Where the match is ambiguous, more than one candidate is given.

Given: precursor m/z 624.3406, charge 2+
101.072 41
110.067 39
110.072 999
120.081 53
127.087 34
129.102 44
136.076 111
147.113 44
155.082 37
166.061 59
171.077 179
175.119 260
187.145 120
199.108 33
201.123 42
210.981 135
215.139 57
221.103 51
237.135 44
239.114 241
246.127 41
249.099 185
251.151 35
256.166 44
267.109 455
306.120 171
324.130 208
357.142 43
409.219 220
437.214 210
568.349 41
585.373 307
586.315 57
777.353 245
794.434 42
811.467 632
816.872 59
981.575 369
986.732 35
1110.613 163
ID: HEGLPEPVTLR
Estimated probability: 99%
Modifications: none
Precursor error: -0.3 ppm
Bond coverage: 6 of 10
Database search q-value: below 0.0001
Protein match: HLA class I histocompatibility antigen, alpha chain E (HLA-E, P13747)
Protein's organism: Homo sapiens
Termini: one end was not made by the enzyme
Fragment assignments:
mz,ion
110.072,imm H
175.119,y1
187.145,TL-CO internal
201.123,VT internal
215.139,TL internal
239.114,a2
249.099,b2-H2O
267.109,b2
306.120,b3-H2O
324.130,b3
409.219,a4
437.214,b4
568.349,y5-NH3
585.373,y5
794.434,y7-NH3
811.467,y7
981.575,y9
1110.613,y10

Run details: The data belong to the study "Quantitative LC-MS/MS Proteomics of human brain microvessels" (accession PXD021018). The sample comes from Homo sapiens. Sample conditions: material: brain microvessels; extract: tryptic peptides (FASP). The digest was prepared with trypsin. For these measurements the instrument was Q Exactive HF and fragmentation was done by HCD.